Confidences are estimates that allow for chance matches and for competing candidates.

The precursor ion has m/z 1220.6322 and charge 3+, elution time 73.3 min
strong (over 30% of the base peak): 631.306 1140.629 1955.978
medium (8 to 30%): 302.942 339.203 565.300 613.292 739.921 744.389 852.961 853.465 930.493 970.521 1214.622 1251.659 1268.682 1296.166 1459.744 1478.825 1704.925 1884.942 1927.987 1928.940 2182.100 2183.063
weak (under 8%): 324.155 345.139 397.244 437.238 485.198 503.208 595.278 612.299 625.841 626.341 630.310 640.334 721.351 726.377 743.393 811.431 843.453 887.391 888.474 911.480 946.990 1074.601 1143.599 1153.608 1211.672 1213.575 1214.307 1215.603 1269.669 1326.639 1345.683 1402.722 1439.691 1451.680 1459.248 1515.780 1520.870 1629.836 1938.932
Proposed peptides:
* ATTENLLNLVDQEERSAAPEPIQPISVIPGSGGEK | 90%
Modified residues: none
Elemental formula: C157H259N43O57
Explained intensity: 79%
Cleavages seen: 13 of 34
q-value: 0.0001
Protein: TGF-beta-activated kinase 1 and MAP3K7-binding protein 3 (TAB3, Q8N5C8)
Protein positions: 462-496
Protein's organism: Homo sapiens
Identified fragments:
324.155 PEP internal
339.203 PIQ internal
345.139 TEN internal
397.244 PISV internal
437.238 PEPI internal
485.198 PGSGGE internal
565.300 PEPIQ internal
612.299 b6-H2O+
613.292 b6-NH3+
625.841 y13-H2O++
626.341 y13-NH3++
630.310 b6+
631.306 y7+
726.377 b7-NH3+
739.921 y15++
743.393 b7+
744.389 y8+
843.453 y9+
852.961 y17++
853.465 y17++ M+1
888.474 y18++
930.493 y10+
970.521 b9+
1140.629 y12+
1214.622 precursor-H2O+++
1251.659 y13-NH3+
1268.682 y13+
1296.166 y25++
1345.683 y26++
1459.248 y28++
1459.744 y28++ M+1
1478.825 y15+
1515.780 y29++
1704.925 y17+
1884.942 b17+
1927.987 a18+
1938.932 b18-NH3+
1955.978 b18+
2182.100 b20+

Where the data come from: The sample was sourced from Homo sapiens. The sample: strain: HEK293; material: cells; extract: FLAG immunoprecipitation. The digestion used trypsin. The instrument was Q Exactive HF, and the fragmentation method was HCD.